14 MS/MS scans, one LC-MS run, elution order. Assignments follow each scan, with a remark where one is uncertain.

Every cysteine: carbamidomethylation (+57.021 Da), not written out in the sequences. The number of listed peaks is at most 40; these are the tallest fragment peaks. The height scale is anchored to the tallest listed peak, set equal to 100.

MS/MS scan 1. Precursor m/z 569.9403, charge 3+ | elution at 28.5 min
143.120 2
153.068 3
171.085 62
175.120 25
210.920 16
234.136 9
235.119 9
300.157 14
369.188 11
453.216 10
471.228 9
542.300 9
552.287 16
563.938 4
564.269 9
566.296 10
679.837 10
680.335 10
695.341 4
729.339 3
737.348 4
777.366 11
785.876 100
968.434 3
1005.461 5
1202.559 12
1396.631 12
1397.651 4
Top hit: HPDRPHCLEYIDR (high)
Annotation:
143.120 2 ?
153.068 3 ?
171.085 62 ?
175.120 25 y1
210.920 16 ?
234.136 9 ?
235.119 9 b2
300.157 14 ?
369.188 11 PDR internal
453.216 10 ?
471.228 9 ?
542.300 9 ?
552.287 16 ?
563.938 4 precursor-H2O+++
564.269 9 precursor-NH3+++
566.296 10 y4
679.837 10 y10++
680.335 10 y10++ M+1
695.341 4 y5
729.339 3 ?
737.348 4 y11++
777.366 11 y12-NH3++
785.876 100 y12++
968.434 3 y7
1005.461 5 ?
1202.559 12 y9
1396.631 12 ?
1397.651 4 ?

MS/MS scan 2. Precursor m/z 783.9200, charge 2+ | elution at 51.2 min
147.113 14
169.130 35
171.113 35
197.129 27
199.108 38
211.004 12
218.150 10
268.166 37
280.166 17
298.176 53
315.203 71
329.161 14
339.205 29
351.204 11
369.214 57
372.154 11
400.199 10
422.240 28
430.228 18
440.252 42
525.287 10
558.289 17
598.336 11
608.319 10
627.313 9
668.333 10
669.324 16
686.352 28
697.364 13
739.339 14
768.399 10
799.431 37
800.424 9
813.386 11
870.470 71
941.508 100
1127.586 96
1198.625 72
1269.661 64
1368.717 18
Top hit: TPVAAWAAIQQDPAK (high)
Annotation:
147.113 14 y1
169.130 35 ?
171.113 35 a2
197.129 27 PV internal
199.108 38 b2
211.004 12 ?
218.150 10 y2
268.166 37 PVA internal
280.166 17 b3-H2O
298.176 53 b3
315.203 71 y3
329.161 14 AAW internal
339.205 29 PVAA internal
351.204 11 b4-H2O
369.214 57 b4
372.154 11 QQD internal
400.199 10 AAWA internal
422.240 28 b5-H2O
430.228 18 y4
440.252 42 b5
525.287 10 ?
558.289 17 y5
598.336 11 ?
608.319 10 b6-H2O
627.313 9 ?
668.333 10 y6-H2O
669.324 16 y6-NH3
686.352 28 y6
697.364 13 b7
739.339 14 ?
768.399 10 b8
799.431 37 y7
800.424 9 ?
813.386 11 ?
870.470 71 y8
941.508 100 y9
1127.586 96 y10
1198.625 72 y11
1269.661 64 y12
1368.717 18 y13

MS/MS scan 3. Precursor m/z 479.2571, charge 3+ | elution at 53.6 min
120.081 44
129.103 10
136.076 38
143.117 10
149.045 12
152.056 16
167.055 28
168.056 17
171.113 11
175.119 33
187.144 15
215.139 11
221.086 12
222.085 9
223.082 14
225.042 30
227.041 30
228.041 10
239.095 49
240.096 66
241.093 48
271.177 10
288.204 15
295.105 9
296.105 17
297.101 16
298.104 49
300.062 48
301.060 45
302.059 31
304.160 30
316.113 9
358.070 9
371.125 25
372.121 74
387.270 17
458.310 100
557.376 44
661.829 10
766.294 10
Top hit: ASYGGQSDLVAVLR (fairly high)
Annotation:
120.081 44 ?
129.103 10 ?
136.076 38 imm Y
143.117 10 ?
149.045 12 ?
152.056 16 ?
167.055 28 ?
168.056 17 ?
171.113 11 ?
175.119 33 y1
187.144 15 ?
215.139 11 ?
221.086 12 ?
222.085 9 ?
223.082 14 ?
225.042 30 ?
227.041 30 ?
228.041 10 ?
239.095 49 ?
240.096 66 ?
241.093 48 ?
271.177 10 y2-NH3
288.204 15 y2
295.105 9 ?
296.105 17 ?
297.101 16 ?
298.104 49 ?
300.062 48 ?
301.060 45 ?
302.059 31 ?
304.160 30 ?
316.113 9 ?
358.070 9 ?
371.125 25 ?
372.121 74 ?
387.270 17 y3
458.310 100 y4
557.376 44 y5
661.829 10 ?
766.294 10 b8

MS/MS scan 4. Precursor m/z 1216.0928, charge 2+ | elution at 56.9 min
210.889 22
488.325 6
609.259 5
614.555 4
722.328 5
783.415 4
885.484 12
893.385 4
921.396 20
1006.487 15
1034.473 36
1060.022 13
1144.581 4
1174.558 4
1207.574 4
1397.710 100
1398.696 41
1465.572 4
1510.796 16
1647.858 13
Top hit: SGPAPENMHIPQYAFTSDTVIR (low)
Annotation:
210.889 22 ?
488.325 6 y4
609.259 5 ?
614.555 4 ?
722.328 5 PENMHI internal
783.415 4 ?
885.484 12 ?
893.385 4 ?
921.396 20 b9
1006.487 15 a10
1034.473 36 b10
1060.022 13 y18++
1144.581 4 ?
1174.558 4 ?
1207.574 4 precursor-NH3++
1397.710 100 y12
1398.696 41 ?
1465.572 4 ?
1510.796 16 y13
1647.858 13 y14

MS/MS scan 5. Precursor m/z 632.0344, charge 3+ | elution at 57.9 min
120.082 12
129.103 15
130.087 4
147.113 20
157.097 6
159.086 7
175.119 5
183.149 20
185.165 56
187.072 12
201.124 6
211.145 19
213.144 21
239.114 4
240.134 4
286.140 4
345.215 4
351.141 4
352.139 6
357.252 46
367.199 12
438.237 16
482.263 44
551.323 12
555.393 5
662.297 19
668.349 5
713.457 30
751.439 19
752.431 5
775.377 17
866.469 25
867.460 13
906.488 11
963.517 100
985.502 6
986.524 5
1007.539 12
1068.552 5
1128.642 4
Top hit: LVAITHMSNTLGTVVPIK (fairly high)
Annotation:
120.082 12 ?
129.103 15 y1-H2O
130.087 4 y1-NH3
147.113 20 y1
157.097 6 ?
159.086 7 ?
175.119 5 ?
183.149 20 ?
185.165 56 a2
187.072 12 ?
201.124 6 ?
211.145 19 ?
213.144 21 ?
239.114 4 ?
240.134 4 ?
286.140 4 ?
345.215 4 ?
351.141 4 ?
352.139 6 ?
357.252 46 y3
367.199 12 ?
438.237 16 ?
482.263 44 ?
551.323 12 ?
555.393 5 y5
662.297 19 ?
668.349 5 ?
713.457 30 y7
751.439 19 ?
752.431 5 ?
775.377 17 ?
866.469 25 ?
867.460 13 ?
906.488 11 ?
963.517 100 ?
985.502 6 ?
986.524 5 ?
1007.539 12 ?
1068.552 5 b10
1128.642 4 ?
Another precursor seems to contribute: ADLPDSLLAGYK [z=2] - 187.072: b2; 367.199: y3; 438.237: y4; 551.323: y5; 751.439: y7; 866.469: y8; 963.517: y9

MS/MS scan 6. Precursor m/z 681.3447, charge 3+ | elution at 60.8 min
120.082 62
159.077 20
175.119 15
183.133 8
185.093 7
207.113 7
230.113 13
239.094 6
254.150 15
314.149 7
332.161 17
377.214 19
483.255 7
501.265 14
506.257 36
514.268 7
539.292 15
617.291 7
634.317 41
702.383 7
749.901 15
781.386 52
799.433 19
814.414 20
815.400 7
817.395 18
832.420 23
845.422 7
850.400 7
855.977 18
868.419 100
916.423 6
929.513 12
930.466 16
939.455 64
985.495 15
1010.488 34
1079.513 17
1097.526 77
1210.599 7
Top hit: ASLQTPSFISAASFQETTR (high)
Annotation:
120.082 62 imm F
159.077 20 b2
175.119 15 y1
183.133 8 ?
185.093 7 PS internal
207.113 7 ?
230.113 13 QT internal
239.094 6 ?
254.150 15 b3-H2O
314.149 7 PSF-H2O internal
332.161 17 PSF internal
377.214 19 y3
483.255 7 b5-H2O
501.265 14 b5
506.257 36 y4
514.268 7 ?
539.292 15 ?
617.291 7 y5-NH3
634.317 41 y5
702.383 7 ?
749.901 15 ?
781.386 52 y6
799.433 19 ?
814.414 20 b8-H2O
815.400 7 b8-NH3
817.395 18 ?
832.420 23 b8
845.422 7 ?
850.400 7 y7-H2O
855.977 18 ?
868.419 100 y7
916.423 6 ?
929.513 12 ?
930.466 16 ?
939.455 64 y8
985.495 15 ?
1010.488 34 y9
1079.513 17 y10-H2O
1097.526 77 y10
1210.599 7 y11

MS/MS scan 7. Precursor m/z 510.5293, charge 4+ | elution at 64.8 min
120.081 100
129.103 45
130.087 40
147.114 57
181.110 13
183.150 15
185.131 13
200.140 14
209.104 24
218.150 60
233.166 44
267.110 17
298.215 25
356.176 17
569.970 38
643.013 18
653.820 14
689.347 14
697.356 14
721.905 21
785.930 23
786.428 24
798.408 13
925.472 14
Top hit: LFAHEWAGIRPDIMAIAK (fairly high)
Annotation:
120.081 100 imm F
129.103 45 y1-H2O
130.087 40 y1-NH3
147.114 57 y1
181.110 13 AH-CO internal
183.150 15 ?
185.131 13 AI internal
200.140 14 y2-H2O
209.104 24 AH internal
218.150 60 y2
233.166 44 a2
267.110 17 HE internal
298.215 25 ?
356.176 17 ?
569.970 38 y15+++
643.013 18 ?
653.820 14 ?
689.347 14 ?
697.356 14 b12++
721.905 21 ?
785.930 23 y14++
786.428 24 y14++ M+1
798.408 13 ?
925.472 14 ?

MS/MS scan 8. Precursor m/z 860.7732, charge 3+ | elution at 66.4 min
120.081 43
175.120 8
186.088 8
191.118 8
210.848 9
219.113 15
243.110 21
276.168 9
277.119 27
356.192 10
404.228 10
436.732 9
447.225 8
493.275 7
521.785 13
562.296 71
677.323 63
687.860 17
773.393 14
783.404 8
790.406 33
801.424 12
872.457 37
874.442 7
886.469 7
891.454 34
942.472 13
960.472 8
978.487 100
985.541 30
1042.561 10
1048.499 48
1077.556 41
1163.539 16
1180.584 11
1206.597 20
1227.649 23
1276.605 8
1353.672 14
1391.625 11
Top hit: VPISMTTAALGGQFEVSTLDGTQTR (high)
Annotation:
120.081 43 imm F
175.120 8 y1
186.088 8 GQ internal
191.118 8 ?
210.848 9 ?
219.113 15 ?
243.110 21 GGQ internal
276.168 9 y2
277.119 27 FE internal
356.192 10 LGGQ internal
404.228 10 y3
436.732 9 ?
447.225 8 ?
493.275 7 ?
521.785 13 ?
562.296 71 y5
677.323 63 y6
687.860 17 ?
773.393 14 ?
783.404 8 b8-H2O
790.406 33 y7
801.424 12 b8
872.457 37 b9
874.442 7 ?
886.469 7 ?
891.454 34 y8
942.472 13 ?
960.472 8 y9-H2O
978.487 100 y9
985.541 30 b10
1042.561 10 b11
1048.499 48 ?
1077.556 41 y10
1163.539 16 ?
1180.584 11 ?
1206.597 20 y11
1227.649 23 b13
1276.605 8 ?
1353.672 14 y12
1391.625 11 ?

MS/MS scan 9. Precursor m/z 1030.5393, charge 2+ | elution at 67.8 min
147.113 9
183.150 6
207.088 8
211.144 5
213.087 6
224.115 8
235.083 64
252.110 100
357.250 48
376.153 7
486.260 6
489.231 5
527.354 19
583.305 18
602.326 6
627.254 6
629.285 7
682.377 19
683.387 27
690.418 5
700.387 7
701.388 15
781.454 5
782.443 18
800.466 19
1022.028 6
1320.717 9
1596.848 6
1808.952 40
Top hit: NHPDYLAANNFLYGLPLK (high)
Annotation:
147.113 9 y1
183.150 6 LP-CO internal
207.088 8 ?
211.144 5 LP internal
213.087 6 PD internal
224.115 8 a2
235.083 64 b2-NH3
252.110 100 b2
357.250 48 y3
376.153 7 ?
486.260 6 ?
489.231 5 PDYL internal
527.354 19 y5
583.305 18 ?
602.326 6 ?
627.254 6 b5
629.285 7 b11++
682.377 19 ?
683.387 27 ?
690.418 5 y6
700.387 7 ?
701.388 15 ?
781.454 5 ?
782.443 18 ?
800.466 19 ?
1022.028 6 precursor-NH3++
1320.717 9 y12
1596.848 6 ?
1808.952 40 y16

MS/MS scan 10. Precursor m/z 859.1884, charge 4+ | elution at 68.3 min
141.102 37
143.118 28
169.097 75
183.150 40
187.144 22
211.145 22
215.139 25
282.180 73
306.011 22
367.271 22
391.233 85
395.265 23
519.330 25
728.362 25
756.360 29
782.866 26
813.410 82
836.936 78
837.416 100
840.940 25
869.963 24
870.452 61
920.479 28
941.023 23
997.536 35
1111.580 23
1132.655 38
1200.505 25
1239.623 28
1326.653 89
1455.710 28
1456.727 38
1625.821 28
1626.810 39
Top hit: APIIMLTGHDTESDTILGLESGANDYVTKPFK (fairly high)
Annotation:
141.102 37 a2
143.118 28 ?
169.097 75 b2
183.150 40 PI-CO internal
187.144 22 LT-CO internal
211.145 22 PI internal
215.139 25 LT internal
282.180 73 b3
306.011 22 ?
367.271 22 a4
391.233 85 y3
395.265 23 b4
519.330 25 y4
728.362 25 y13++
756.360 29 ?
782.866 26 b15-H2O++
813.410 82 y15++
836.936 78 ?
837.416 100 ?
840.940 25 ?
869.963 24 y16++
870.452 61 ?
920.479 28 ?
941.023 23 ?
997.536 35 y8
1111.580 23 y9
1132.655 38 ?
1200.505 25 ?
1239.623 28 y11
1326.653 89 y12
1455.710 28 y13
1456.727 38 ?
1625.821 28 y15
1626.810 39 ?

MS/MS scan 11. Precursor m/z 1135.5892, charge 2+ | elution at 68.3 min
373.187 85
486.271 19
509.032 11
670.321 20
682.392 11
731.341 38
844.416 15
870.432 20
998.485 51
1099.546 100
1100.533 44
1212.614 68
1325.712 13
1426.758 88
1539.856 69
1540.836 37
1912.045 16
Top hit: AATDPFQITLITGASLGHDVDK (fairly high)
Annotation:
373.187 85 PFQ internal
486.271 19 PFQI internal
509.032 11 ?
670.321 20 y6
682.392 11 ?
731.341 38 b7
844.416 15 b8
870.432 20 y8
998.485 51 y10
1099.546 100 y11
1100.533 44 ?
1212.614 68 y12
1325.712 13 y13
1426.758 88 y14
1539.856 69 y15
1540.836 37 ?
1912.045 16 y18

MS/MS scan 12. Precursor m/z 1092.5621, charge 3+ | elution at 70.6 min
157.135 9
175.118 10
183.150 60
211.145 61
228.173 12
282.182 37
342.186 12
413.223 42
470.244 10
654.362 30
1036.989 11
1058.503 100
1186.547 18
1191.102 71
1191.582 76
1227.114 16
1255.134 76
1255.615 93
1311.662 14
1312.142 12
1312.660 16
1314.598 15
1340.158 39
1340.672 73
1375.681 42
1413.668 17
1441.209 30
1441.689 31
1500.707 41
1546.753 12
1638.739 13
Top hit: ALPIMAGLGAPVIFDATHSVQQPGGQGGSTGGQR (fairly high)
Annotation:
157.135 9 a2
175.118 10 y1
183.150 60 LP-CO internal
211.145 61 LP internal
228.173 12 ?
282.182 37 b3
342.186 12 y3-H2O
413.223 42 PIMA internal
470.244 10 PIMAG internal
654.362 30 b7
1036.989 11 ?
1058.503 100 y12
1186.547 18 y13
1191.102 71 y24++
1191.582 76 ?
1227.114 16 ?
1255.134 76 y26++
1255.615 93 ?
1311.662 14 y27++
1312.142 12 ?
1312.660 16 ?
1314.598 15 y14
1340.158 39 y28++
1340.672 73 ?
1375.681 42 y29++
1413.668 17 y15
1441.209 30 y30++
1441.689 31 ?
1500.707 41 y16
1546.753 12 ?
1638.739 13 ?

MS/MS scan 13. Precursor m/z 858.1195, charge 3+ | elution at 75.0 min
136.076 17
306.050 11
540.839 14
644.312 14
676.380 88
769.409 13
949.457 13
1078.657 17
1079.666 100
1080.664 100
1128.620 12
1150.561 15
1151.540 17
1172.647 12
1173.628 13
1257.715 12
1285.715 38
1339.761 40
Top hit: VFSGNRPSLTLIHDMLDPYALGR (low)
Annotation:
136.076 17 imm Y
306.050 11 ?
540.839 14 ?
644.312 14 y11++
676.380 88 y6
769.409 13 b14++
949.457 13 ?
1078.657 17 ?
1079.666 100 ?
1080.664 100 ?
1128.620 12 ?
1150.561 15 y10
1151.540 17 ?
1172.647 12 b11
1173.628 13 ?
1257.715 12 ?
1285.715 38 b12
1339.761 40 ?

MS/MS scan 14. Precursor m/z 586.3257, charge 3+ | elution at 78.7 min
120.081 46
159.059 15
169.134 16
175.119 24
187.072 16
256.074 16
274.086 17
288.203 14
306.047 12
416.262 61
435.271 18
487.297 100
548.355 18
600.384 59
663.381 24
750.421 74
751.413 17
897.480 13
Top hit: GEAPVLGFSDALLAGLAR (fairly high)
Annotation:
120.081 46 imm F
159.059 15 ?
169.134 16 ?
175.119 24 y1
187.072 16 b2
256.074 16 ?
274.086 17 ?
288.203 14 ?
306.047 12 ?
416.262 61 y4
435.271 18 ?
487.297 100 y5
548.355 18 ?
600.384 59 y6
663.381 24 ?
750.421 74 ?
751.413 17 ?
897.480 13 ?

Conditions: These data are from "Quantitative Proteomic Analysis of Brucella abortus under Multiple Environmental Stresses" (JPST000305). organism=Brucella abortus. Experimental condition: strain: 104-M; material: cells. The proteins underwent trypsin digestion. What were the spectra measured on? Q Exactive.